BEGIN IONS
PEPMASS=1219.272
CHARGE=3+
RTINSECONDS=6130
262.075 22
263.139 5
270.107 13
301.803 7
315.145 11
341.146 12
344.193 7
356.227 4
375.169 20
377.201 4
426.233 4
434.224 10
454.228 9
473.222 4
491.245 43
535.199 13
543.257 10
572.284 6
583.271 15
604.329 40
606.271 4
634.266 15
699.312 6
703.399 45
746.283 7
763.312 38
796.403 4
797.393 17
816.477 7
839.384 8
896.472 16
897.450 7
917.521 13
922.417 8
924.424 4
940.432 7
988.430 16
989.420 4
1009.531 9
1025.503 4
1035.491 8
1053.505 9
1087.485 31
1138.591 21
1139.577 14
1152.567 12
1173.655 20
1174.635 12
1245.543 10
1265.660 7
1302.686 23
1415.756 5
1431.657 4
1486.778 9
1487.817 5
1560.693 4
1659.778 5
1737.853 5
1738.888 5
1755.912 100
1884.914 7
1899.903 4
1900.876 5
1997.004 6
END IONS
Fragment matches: y18 at 1755.91 | y7 at 703.40 | y5 at 491.25 | y6 at 604.33 | b6 at 763.31 | b10 at 1087.49 | y13 at 1302.69 | y12 at 1173.66 | b3 at 375.17 | b9 at 988.43 | int(PGDALE) at 583.27 | b5 at 634.27 | y9 at 917.52 | int(PGD) at 270.11 | b4 at 535.20 | int(PGDA) at 341.15 | int(WQ) at 315.15 | b12 at 1245.54 | y4 at 434.22 | int(PGDAL) at 454.23 | y8 at 816.48 | b6-NH3 at 746.28 | int(GGKT) at 344.19 | b6-CH4SO at 699.31 | y18-NH3 at 1738.89 | b17 at 1900.88 | y14 at 1415.76 | b13 at 1431.66 | b9-CH4SO at 924.42 | int(LGGK) at 356.23 | y3 at 377.20 | a5 at 606.27
Best candidate: NM[Oxidation]LC[Carbamidomethyl]VEPGAVGTWQVLEPGDALEGAQTIVLGGKTE 0.99
Modifications: oxidation on M2 and carbamidomethylation on C4
Molecular formula: C158H255N41O54S2
Backbone bonds with an ion: 19 of 34
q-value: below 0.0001
Protein match: Glucose-6-phosphate 1-epimerase (SMACR_04833, A0A8S8ZRA4)
Position in protein: 312-346
Observed mass: 3654.794 Da
Order taken from the database: N1-L3, P7-A9, G11-T12, Q14-E17, P18-A21, G24-Q26, K33-E35

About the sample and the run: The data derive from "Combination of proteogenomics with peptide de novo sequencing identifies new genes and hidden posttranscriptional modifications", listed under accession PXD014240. Derived from Sordaria macrospora. Recorded for this sample: strain: R19027 (wild type); genotype: wild type; genome: PRJNA391581; material: mycelium; time: 7 days; medium: BMM liquid medium; method: trypsin digestion, pH 8. Protein digestion was performed with trypsin.